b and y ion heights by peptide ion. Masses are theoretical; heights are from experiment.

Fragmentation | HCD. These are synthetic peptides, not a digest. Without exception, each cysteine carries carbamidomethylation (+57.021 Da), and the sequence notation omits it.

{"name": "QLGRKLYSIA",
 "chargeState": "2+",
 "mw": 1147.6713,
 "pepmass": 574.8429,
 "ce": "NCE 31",
 "mz": [530.319, 203.139, 907.536, 859.515, 696.452, 242.150, 473.777, 946.547, 290.171, 510.814, 583.367, 430.261, 453.234, 455.272, 1020.620],
 "intensity": [1.00, 0.86, 0.86, 0.71, 0.57, 0.50, 0.50, 0.50, 0.29, 0.21, 0.21, 0.14, 0.14, 0.14, 0.14],
 "label": ["b9(2+)", "y2", "y8", "b7", "b6", "b2", "b8(2+)", "b8", "y3", "y9(2+)", "b5", "b7(2+)", "y4", "b4", "y9"]}

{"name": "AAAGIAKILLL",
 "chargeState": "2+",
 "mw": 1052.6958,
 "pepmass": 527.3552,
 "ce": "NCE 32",
 "mz": [143.081, 809.524, 696.440, 670.486, 132.102, 245.186, 271.140, 840.592, 911.629, 922.608, 214.119, 384.224, 583.356, 599.449, 455.261, 783.570, 358.270, 471.354, 348.724, 392.289, 405.266, 982.666, 292.182],
 "intensity": [1.00, 0.85, 0.68, 0.63, 0.55, 0.48, 0.44, 0.31, 0.22, 0.21, 0.20, 0.20, 0.16, 0.16, 0.11, 0.09, 0.03, 0.03, 0.02, 0.02, 0.02, 0.02, 0.01],
 "label": ["b2", "b9", "b8", "y6", "y1", "y2", "b4", "y8", "y9", "b10", "b3", "b5", "b7", "y5", "b6", "y7", "y3", "y4", "b8(2+)", "y7(2+)", "b9(2+)", "y10", "b7(2+)"]}

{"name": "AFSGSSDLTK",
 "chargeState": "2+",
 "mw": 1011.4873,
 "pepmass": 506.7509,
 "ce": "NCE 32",
 "mz": [794.389, 219.113, 707.357, 650.336, 248.160, 361.245, 147.113, 563.304, 306.145, 941.457, 471.232],
 "intensity": [1.00, 0.26, 0.26, 0.09, 0.08, 0.08, 0.05, 0.05, 0.03, 0.03, 0.02],
 "label": ["y8", "b2", "y7", "y6", "y2", "y3", "y1", "y5", "b3", "y9", "y9(2+)"]}

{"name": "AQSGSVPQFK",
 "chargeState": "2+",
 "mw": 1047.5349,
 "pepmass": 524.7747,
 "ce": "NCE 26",
 "mz": [849.446, 200.103, 519.293, 762.414, 287.135, 618.361, 705.393, 294.181, 489.256, 147.113, 530.257],
 "intensity": [1.00, 0.46, 0.36, 0.21, 0.07, 0.05, 0.05, 0.03, 0.03, 0.02, 0.02],
 "label": ["y8", "b2", "y4", "y7", "b3", "y5", "y6", "y2", "y9(2+)", "y1", "b6"]}

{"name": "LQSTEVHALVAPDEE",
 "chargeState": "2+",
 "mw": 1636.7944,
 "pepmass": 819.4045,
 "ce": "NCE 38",
 "mz": [489.183, 866.437, 979.521, 242.150, 795.400, 148.060, 560.220, 1078.589, 392.130, 277.103, 559.272, 658.341, 1149.626, 329.182, 433.722, 398.203],
 "intensity": [1.00, 0.75, 0.47, 0.43, 0.38, 0.30, 0.28, 0.24, 0.15, 0.12, 0.09, 0.09, 0.09, 0.08, 0.06, 0.02],
 "label": ["y4", "b8", "b9", "b2", "b7", "y1", "y5", "b10", "y3", "y2", "b5", "b6", "b11", "b3", "b8(2+)", "b7(2+)"]}

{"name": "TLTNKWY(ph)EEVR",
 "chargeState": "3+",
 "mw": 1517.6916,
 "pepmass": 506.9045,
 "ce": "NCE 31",
 "mz": [652.787, 961.382, 545.242, 775.302, 215.139, 274.187, 175.119, 602.263, 709.329, 532.273, 1089.476, 403.230, 481.194, 316.187, 1203.519],
 "intensity": [1.00, 0.55, 0.45, 0.37, 0.30, 0.23, 0.18, 0.17, 0.13, 0.12, 0.12, 0.08, 0.02, 0.01, 0.01],
 "label": ["y9(2+)", "y6", "y7(2+)", "y5", "b2", "y2", "y1", "y8(2+)", "y10(2+)", "y4", "y7", "y3", "y6(2+)", "b3", "y8"]}

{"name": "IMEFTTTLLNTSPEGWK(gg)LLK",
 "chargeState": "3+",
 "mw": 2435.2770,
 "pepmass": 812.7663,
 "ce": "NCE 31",
 "mz": [1084.615, 245.132, 542.811, 1171.647, 374.174, 1386.738, 1272.695, 858.520, 1499.822, 147.113, 615.419, 373.281, 1096.583, 260.197, 586.327, 958.528, 987.562, 750.414, 857.480, 1032.062, 521.243, 908.004, 937.470, 622.291, 693.872, 801.498, 806.956, 824.386, 1050.554, 1162.104, 1612.906, 187.144, 494.285, 636.851, 723.338, 1713.953],
 "intensity": [1.00, 0.61, 0.52, 0.34, 0.31, 0.27, 0.20, 0.19, 0.15, 0.12, 0.12, 0.11, 0.11, 0.10, 0.10, 0.08, 0.08, 0.07, 0.07, 0.07, 0.06, 0.06, 0.06, 0.05, 0.05, 0.05, 0.05, 0.05, 0.03, 0.03, 0.03, 0.02, 0.02, 0.02, 0.02, 0.02],
 "label": ["y8", "b2", "y8(2+)", "y9", "b3", "y11", "y10", "y6", "y12", "y1", "y4", "y3", "y18(2+)", "y2", "y9(2+)", "y16(2+)", "y7", "y12(2+)", "y14(2+)", "y17(2+)", "b4", "y15(2+)", "b8", "b5", "y11(2+)", "y5", "y13(2+)", "b7", "b9", "y19(2+)", "y13", "y3(2+)", "y7(2+)", "y10(2+)", "b6", "y14"]}

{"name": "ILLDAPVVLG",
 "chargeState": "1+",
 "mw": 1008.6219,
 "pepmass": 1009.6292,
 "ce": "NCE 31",
 "mz": [484.313, 227.175, 526.324, 821.513, 455.286, 722.445, 623.376, 288.192, 340.259, 555.350, 189.123, 387.260, 934.597],
 "intensity": [1.00, 0.48, 0.48, 0.32, 0.29, 0.26, 0.23, 0.21, 0.09, 0.08, 0.04, 0.03, 0.03],
 "label": ["y5", "b2", "b5", "b8", "b4", "b7", "b6", "y3", "b3", "y6", "y2", "y4", "b9"]}

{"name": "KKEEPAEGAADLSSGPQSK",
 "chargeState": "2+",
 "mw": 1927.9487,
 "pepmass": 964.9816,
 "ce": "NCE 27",
 "mz": [515.282, 1414.681, 900.934, 1117.548, 1126.537, 803.426, 516.278, 812.415, 603.310, 848.413, 257.197, 690.342, 989.490, 1011.511, 1239.622, 386.240, 1672.766, 234.145, 1543.724, 683.372, 891.929],
 "intensity": [1.00, 1.00, 0.78, 0.67, 0.64, 0.63, 0.58, 0.41, 0.39, 0.37, 0.30, 0.30, 0.30, 0.21, 0.21, 0.20, 0.18, 0.17, 0.16, 0.14, 0.14],
 "label": ["b4", "y15", "y18(2+)", "y12", "b11", "y8", "y5", "b7", "y6", "b17(2+)", "b2", "y7", "y10", "b10", "b12", "b3", "y17", "y2", "y16", "b6", "b18(2+)"]}